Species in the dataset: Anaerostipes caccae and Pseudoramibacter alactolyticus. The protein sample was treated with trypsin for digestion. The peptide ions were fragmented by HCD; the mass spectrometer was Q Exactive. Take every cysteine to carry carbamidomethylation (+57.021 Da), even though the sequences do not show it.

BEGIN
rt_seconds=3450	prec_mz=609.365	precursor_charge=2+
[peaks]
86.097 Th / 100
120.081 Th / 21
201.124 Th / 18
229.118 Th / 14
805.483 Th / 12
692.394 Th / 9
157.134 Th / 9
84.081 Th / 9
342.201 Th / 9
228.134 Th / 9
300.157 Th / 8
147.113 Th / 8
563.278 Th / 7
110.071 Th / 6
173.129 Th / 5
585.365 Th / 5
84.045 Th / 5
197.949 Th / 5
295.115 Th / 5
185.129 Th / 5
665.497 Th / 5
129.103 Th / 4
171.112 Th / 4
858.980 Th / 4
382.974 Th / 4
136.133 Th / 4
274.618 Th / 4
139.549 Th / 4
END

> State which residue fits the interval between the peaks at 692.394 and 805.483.
For a gap of 113.089, the match is leucine or isoleucine (L/I), with residue mass 113.084.

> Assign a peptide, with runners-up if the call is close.
IDLAIAM[Oxidation]ITLK
Certainty: firm, 99%

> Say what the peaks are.
86.097 → imm(L/I)
201.124 → a2
229.118 → b2
805.483 → y7
692.394 → y6
157.134 → internal-LA-CO
84.081 → imm(K-NH3)
342.201 → b3
300.157 → internal-DLA
147.113 → y1
185.129 → internal-LA
129.103 → y1-H2O

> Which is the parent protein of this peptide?
AICARFT/IMPCHase bienzyme (ANACAC_02685, B0MGH2, Anaerostipes caccae), residues 216 to 226.

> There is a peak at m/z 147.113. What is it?
It is y1 at m/z 147.113: the last residue (K), charge 1+.

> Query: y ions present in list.
y1, y6 and y7.

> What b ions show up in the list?
b2 and b3.